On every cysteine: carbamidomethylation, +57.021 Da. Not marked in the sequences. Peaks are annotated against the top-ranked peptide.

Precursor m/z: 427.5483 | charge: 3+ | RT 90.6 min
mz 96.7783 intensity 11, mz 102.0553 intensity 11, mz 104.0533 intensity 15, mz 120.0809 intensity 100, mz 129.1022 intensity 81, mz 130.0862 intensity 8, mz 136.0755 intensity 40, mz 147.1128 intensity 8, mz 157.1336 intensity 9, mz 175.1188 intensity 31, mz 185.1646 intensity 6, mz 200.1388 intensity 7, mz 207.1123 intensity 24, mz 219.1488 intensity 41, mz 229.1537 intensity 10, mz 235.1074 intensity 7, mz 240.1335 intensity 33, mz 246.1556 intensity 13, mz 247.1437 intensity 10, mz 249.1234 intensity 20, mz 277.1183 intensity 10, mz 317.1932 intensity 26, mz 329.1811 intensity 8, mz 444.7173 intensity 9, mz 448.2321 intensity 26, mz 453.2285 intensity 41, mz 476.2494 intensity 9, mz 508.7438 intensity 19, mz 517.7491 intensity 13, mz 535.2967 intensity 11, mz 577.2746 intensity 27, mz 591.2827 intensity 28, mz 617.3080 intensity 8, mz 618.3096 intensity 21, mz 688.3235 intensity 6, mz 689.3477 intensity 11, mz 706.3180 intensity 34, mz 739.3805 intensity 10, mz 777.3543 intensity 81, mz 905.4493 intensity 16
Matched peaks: 102.0553 = E immonium | 104.0533 = M immonium | 120.0809 = F immonium | 175.1188 = y(1) | 200.1388 = internal KA | 219.1488 = a(2) | 246.1556 = y(2) | 247.1437 = b(2) | 249.1234 = internal FE-28 | 277.1183 = internal FE | 317.1932 = y(3) | 329.1811 = internal EKA | 444.7173 = y(8)-17^2+ | 448.2321 = y(4) | 453.2285 = y(8)^2+ | 476.2494 = internal FEKA | 508.7438 = y(9)-18^2+ | 517.7491 = y(9)^2+ | 577.2746 = y(5) | 591.2827 = y(10)^2+ | 706.3180 = y(6) | 777.3543 = y(7) | 905.4493 = y(8)
Candidate peptides:
* VFEKAEEMAAR 99%
Molecular formula: C55H89N15O18S | Precursor error: -0.0 ppm | Bonds covered: 10 of 10 | Precursor neutral mass: 1279.623 Da | Residues whose order the peaks leave open: none

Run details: Proteolysis was carried out with trypsin. Mass spectrometer: Q Exactive. Fragmentation method: HCD.